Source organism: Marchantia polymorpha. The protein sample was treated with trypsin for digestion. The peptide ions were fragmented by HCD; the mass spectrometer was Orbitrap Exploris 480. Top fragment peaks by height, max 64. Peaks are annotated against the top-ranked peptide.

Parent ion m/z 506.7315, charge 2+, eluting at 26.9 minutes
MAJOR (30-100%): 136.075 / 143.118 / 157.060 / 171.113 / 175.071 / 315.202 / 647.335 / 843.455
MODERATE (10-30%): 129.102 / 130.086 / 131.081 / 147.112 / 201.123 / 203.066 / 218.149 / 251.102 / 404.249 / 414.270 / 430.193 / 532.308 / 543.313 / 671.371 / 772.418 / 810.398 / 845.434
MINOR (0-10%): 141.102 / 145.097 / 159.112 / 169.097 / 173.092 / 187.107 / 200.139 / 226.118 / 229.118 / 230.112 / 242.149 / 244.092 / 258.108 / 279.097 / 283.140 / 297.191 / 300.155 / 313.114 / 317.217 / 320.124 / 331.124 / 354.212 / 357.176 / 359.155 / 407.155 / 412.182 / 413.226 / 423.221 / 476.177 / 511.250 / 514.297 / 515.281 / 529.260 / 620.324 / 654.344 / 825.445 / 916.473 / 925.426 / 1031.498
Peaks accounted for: 129.102 y1-H2O; 130.086 y1-NH3; 136.075 imm Y; 147.112 y1; 175.071 a2; 200.139 y2-H2O; 201.123 y2-NH3; 203.066 b2; 218.149 y2; 313.114 internal DQS-H2O; 317.217 y3; 331.124 internal DQS; 404.249 y4; 407.155 internal YDQ; 430.193 internal DQSV; 514.297 y5-H2O; 515.281 y5-NH3; 532.308 y5; 647.335 y6; 810.398 y7; 925.426 y8
Best hit: SDYDQSVAK
Confidence: almost certain
Calculated mass: 1011.4509 Da; Mass error: -2.4 ppm; Bonds covered: 8 of 8; Observed mass: 1011.448 Da; Residues whose order the peaks leave open: none